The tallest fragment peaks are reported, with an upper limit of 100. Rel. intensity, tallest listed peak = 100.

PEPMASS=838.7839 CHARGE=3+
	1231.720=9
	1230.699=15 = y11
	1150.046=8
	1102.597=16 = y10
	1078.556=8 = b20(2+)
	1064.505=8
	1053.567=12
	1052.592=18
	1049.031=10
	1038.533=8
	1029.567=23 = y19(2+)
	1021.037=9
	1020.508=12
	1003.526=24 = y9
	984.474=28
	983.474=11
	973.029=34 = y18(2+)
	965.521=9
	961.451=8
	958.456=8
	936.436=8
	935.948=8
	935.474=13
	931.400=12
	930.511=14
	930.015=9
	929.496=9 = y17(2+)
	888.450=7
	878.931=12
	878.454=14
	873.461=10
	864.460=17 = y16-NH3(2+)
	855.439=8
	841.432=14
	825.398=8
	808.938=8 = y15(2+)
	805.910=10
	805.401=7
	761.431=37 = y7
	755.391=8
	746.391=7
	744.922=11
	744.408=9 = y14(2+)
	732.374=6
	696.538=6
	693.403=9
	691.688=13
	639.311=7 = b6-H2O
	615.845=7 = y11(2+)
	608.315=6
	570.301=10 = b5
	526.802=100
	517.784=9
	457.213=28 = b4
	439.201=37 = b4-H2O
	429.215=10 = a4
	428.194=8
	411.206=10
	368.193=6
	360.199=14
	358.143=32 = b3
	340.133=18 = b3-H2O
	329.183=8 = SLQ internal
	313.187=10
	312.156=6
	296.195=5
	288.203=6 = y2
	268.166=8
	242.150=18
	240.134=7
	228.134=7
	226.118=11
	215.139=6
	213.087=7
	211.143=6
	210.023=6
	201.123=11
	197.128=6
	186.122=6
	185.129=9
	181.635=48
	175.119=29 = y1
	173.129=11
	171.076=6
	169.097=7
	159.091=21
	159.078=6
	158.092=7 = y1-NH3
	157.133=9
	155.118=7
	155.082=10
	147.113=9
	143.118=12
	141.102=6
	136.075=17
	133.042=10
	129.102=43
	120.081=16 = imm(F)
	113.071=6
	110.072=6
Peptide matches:
- C[Pyro-carbamidomethyl]LTVLSLQESGLKVNQPASFAIR (medium)
Neutral mass: 2513.330 Da

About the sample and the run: The sample was taken from Mus musculus. Sample conditions: material: keratinocytes; genotype: Cre-inducible TurboID-MAP3K1 transgenic. The proteins underwent trypsin digestion. Mass spectrometer: Orbitrap Eclipse. Fragmentation method: HCD.